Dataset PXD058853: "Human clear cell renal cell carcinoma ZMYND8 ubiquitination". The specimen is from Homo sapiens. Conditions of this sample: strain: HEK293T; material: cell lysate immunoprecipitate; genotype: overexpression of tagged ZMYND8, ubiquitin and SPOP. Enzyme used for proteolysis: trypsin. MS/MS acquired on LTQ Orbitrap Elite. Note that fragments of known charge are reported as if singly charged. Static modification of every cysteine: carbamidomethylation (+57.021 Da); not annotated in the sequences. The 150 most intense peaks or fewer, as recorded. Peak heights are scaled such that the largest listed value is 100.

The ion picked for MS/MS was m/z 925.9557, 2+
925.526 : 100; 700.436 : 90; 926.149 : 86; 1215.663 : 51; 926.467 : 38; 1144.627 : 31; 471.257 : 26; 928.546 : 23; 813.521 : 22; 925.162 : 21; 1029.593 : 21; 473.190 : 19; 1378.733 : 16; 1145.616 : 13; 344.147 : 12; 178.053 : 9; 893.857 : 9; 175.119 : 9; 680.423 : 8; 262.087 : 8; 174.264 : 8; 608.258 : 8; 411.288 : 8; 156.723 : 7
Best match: LDDEYADTDIPTTLIR
Certainty: near certain
Mods: none
Precursor mass error: +1.2 ppm
Bond coverage: 9 of 15
Protein match: Protein Red (IK, Q13123)
Location: 243-258
Protein's organism: Homo sapiens
Precursor neutral mass: 1849.897 Da
Order taken from the database: L1-D3, P11-I15
Matched peaks: 175.119 is y1, 344.147 is b3, 473.190 is b4, 700.436 is y6, 813.521 is y7, 928.546 is y8, 1029.593 is y9, 1144.627 is y10, 1215.663 is y11, 1378.733 is y12